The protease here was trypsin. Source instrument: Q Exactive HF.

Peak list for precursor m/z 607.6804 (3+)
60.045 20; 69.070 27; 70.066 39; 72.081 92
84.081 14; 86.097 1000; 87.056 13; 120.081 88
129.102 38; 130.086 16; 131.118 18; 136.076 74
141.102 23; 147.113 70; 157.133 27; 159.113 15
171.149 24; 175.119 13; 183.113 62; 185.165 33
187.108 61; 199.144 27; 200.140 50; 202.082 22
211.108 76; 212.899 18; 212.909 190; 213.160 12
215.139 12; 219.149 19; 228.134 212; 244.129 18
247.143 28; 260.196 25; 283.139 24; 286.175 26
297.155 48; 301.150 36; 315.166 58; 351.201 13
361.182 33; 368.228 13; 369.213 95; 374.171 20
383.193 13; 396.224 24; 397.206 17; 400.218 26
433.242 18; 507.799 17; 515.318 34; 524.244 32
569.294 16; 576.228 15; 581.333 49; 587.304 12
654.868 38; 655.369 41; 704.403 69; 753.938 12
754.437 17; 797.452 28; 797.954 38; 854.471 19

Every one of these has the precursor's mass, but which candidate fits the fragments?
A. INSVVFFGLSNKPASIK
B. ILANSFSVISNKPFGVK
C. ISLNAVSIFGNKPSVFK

A (INSVVFFGLSNKPASIK). b and y ions with a match: 12 for A, 2 for B and 2 for C.

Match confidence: firm, 99%
Ion assignments:
60.05 immonium S
70.07 immonium P
72.08 immonium V
84.08 immonium K-NH3
86.10 immonium L/I
87.06 immonium N
120.08 immonium F
129.10 y1-H2O
130.09 y1-NH3
147.11 y1
159.11 internal SV-CO
171.15 internal VV-CO
187.11 internal SV
199.14 internal VV
200.14 a2
202.08 internal NS
211.11 b2-NH3
219.15 internal VF-CO
228.13 b2
247.14 internal VF
260.20 y2
283.14 internal NSV-H2O
286.18 internal SVV
297.16 b3-H2O
301.15 internal NSV
315.17 b3
369.21 internal PASI
396.22 b4-H2O
397.21 b4-NH3
400.22 internal NSVV
433.24 internal SVVF
507.80 y10²⁺
515.32 y5
581.33 y11²⁺
654.87 y12²⁺
655.37 y12²⁺+i
704.40 y13²⁺
753.94 y14²⁺
754.44 y14²⁺+i
797.45 y15²⁺
797.95 y15²⁺+i
854.47 y16²⁺